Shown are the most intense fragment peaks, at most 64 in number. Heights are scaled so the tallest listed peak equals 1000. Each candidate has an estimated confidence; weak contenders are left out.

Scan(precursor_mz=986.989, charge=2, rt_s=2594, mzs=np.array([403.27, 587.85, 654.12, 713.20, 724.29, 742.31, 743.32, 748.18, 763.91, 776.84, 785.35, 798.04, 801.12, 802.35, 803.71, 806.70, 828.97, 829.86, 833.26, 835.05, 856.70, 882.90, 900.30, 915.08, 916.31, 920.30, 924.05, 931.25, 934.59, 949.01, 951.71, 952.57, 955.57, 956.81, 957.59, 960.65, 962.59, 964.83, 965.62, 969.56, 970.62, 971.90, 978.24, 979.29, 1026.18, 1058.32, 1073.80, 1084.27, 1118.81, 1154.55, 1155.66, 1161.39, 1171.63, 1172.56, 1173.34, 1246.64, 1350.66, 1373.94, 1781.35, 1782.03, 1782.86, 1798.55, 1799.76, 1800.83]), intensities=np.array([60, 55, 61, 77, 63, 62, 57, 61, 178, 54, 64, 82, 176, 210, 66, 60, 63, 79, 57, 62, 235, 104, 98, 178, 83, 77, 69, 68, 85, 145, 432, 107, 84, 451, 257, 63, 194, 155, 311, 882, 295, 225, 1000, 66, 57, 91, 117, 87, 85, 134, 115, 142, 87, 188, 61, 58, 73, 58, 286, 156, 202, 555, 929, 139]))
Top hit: NFWSHETRLPSNTLDR
Probability correct: 90%
Could also be: none
Mods: none | Chemical formula: C86H129N27O27 | Calculated monoisotopic mass: 1971.9551 Da | Bond coverage: 6 of 15 | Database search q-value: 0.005 | Species: Homo sapiens
Annotated peaks: 403.27 (y3), 654.12 (b5-H2O), 785.35 (y7-NH3), 801.12 (b6), 802.35 (y7), 856.70 (y14^2), 915.08 (y8), 1058.32 (b8), 1154.55 (y10-H2O or b9-NH3), 1171.63 (b9), 1172.56 (y10), 1798.55 (b15)

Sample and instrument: Organism of origin: Homo sapiens. Sample details: material: cultured cells; health: colorectal cancer; mixed cell lines: SW480 (non-metastatic) and SW620 (metastatic). Protease for the digest: trypsin. The instrument used was LTQ Orbitrap Velos. MS2 resolution: low (0.5 m/z tolerance).